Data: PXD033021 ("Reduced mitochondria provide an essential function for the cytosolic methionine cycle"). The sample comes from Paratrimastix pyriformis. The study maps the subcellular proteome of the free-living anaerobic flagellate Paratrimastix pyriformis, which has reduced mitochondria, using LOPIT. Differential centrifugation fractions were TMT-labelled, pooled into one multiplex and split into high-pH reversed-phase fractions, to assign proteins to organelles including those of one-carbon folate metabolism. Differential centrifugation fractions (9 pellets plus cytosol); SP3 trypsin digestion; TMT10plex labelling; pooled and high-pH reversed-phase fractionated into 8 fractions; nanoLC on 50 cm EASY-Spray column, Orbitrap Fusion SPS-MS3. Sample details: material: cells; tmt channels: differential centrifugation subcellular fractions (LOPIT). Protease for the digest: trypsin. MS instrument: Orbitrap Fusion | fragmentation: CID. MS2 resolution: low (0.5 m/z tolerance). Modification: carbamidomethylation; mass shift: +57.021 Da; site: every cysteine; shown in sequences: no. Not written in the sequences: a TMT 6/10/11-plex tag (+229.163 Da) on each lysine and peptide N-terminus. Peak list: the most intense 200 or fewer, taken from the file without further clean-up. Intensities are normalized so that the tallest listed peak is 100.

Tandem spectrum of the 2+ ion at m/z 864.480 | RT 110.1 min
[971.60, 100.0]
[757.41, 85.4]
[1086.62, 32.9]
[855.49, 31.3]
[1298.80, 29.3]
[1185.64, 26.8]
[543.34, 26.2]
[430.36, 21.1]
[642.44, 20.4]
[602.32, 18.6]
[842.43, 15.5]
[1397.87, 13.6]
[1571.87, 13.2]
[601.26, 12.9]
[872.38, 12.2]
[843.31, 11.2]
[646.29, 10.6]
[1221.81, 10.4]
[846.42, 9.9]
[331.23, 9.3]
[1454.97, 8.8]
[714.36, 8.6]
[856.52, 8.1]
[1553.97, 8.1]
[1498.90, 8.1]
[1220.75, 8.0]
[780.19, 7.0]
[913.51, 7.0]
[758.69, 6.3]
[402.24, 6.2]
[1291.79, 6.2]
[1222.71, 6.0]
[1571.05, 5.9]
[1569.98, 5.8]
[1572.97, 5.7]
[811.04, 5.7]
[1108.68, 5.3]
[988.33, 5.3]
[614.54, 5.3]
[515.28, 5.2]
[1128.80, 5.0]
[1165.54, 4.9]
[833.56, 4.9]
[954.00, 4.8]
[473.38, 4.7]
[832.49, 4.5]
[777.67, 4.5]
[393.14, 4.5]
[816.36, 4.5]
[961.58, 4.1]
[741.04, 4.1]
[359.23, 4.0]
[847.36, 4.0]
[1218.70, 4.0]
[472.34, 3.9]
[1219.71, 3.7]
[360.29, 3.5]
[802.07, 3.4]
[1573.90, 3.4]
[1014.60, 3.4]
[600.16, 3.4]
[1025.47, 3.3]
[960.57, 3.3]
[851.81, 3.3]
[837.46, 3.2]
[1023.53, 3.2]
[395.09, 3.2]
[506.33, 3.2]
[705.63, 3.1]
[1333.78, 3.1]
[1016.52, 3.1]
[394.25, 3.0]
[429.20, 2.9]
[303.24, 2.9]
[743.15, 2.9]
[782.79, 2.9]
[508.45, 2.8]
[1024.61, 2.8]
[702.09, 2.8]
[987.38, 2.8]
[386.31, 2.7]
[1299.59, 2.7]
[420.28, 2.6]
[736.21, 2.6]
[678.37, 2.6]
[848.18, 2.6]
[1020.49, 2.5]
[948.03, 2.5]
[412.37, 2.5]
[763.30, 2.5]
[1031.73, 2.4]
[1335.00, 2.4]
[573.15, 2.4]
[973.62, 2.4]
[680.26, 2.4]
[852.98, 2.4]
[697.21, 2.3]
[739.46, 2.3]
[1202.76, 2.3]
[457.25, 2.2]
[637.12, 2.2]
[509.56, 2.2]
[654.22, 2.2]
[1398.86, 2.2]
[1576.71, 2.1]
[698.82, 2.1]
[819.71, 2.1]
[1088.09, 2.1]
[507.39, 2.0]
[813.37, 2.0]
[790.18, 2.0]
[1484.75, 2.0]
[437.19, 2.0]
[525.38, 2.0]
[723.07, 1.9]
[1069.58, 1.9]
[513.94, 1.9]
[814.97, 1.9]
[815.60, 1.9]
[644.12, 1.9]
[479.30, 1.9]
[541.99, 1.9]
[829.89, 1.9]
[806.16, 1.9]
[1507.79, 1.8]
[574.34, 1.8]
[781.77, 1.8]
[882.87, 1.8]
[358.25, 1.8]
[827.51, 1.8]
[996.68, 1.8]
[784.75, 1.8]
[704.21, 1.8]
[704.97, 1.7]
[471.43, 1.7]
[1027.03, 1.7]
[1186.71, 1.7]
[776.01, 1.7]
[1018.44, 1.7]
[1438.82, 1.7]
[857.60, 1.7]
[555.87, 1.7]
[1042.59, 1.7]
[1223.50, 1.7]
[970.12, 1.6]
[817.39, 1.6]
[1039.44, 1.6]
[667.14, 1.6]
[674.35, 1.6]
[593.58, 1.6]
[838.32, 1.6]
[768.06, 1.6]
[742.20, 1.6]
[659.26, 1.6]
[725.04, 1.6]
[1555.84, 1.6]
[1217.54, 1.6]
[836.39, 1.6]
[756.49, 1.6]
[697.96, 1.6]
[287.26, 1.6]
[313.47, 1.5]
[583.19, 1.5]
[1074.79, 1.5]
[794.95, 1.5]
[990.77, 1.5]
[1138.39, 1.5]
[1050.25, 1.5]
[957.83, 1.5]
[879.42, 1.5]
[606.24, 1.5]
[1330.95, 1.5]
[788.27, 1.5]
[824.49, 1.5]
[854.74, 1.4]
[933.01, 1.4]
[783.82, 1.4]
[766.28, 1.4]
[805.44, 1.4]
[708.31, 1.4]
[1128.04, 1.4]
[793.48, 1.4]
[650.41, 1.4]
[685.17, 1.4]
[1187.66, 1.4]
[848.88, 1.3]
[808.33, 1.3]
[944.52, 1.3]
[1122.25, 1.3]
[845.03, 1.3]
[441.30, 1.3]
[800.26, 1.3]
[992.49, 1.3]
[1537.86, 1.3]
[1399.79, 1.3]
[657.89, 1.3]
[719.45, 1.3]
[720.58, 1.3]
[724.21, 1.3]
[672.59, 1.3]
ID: TVLVDVGTNYYVR, probability 0.99
Intensity explained: 48%
Bond coverage: 12 of 12
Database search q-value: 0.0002
Protein match: Band 7/Mec-2 family protein (PAPYR_6791, A0ABQ8UGX3)
Species: Paratrimastix pyriformis
Stretches of unproven order: none
Peak labels: 303.24 is a_1; 331.23 is b_1; 402.24 is a_2; 412.37 is b_2-H2O; 420.28 is y_3-NH3; 430.36 is b_2; 543.34 is b_3; 614.54 is a_4; 642.44 is b_4; 714.36 is y_5; 739.46 is b_5-H2O; 757.41 is b_5; 855.49 is p-H2O(2+); 872.38 is y_7; 913.51 is b_7; 971.60 is y_8; 1014.60 is b_8; 1086.62 is y_9; 1128.80 is b_9; 1185.64 is y_10; 1186.71 is y_10 iso1; 1291.79 is b_10; 1298.80 is y_11; 1397.87 is y_12; 1398.86 is y_12 iso1; 1454.97 is b_11; 1553.97 is b_12